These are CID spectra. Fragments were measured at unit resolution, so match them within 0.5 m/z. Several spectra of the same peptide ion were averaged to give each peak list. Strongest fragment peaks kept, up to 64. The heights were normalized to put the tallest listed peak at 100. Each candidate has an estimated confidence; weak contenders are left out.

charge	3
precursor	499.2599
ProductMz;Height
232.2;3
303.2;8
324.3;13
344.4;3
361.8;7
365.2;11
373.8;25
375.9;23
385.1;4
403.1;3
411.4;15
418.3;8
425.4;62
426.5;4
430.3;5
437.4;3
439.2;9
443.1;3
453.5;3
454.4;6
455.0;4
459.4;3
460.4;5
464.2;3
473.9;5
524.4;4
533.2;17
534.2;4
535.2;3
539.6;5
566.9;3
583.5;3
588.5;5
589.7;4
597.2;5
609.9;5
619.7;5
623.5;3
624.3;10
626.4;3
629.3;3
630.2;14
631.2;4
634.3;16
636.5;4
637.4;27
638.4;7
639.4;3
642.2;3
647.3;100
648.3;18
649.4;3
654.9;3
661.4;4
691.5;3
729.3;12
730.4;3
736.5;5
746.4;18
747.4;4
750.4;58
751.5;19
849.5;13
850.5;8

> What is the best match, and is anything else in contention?
SHIWLLVNDDQR
Match confidence: very high, 99%

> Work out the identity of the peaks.
y2+ (303.2), y5++ (324.3), y6++ (373.8), b6++ (375.9), y3+ (418.3), b7++ (425.4), y7++ (430.3), b4+ (524.4), y4+ (533.2), y4+ M+1 (534.2), y5-H2O+ (629.3), y5-NH3+ (630.2), y5-NH3+ M+1 (631.2), y10++ (636.5), b5+ (637.4), b5+ M+1 (638.4), y5+ (647.3), y5+ M+1 (648.3), b11++ (661.4), y6-NH3+ (729.3), y6-NH3+ M+1 (730.4), y6+ (746.4), y6+ M+1 (747.4), b6+ (750.4), b6+ M+1 (751.5), b7+ (849.5), b7+ M+1 (850.5)

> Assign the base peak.
The peak at m/z 647.3 is y5+: the last 5 residues (NDDQR), charge 1+.

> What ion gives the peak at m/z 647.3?
m/z 647.3 represents y5+, namely the last 5 residues (NDDQR), charge 1+.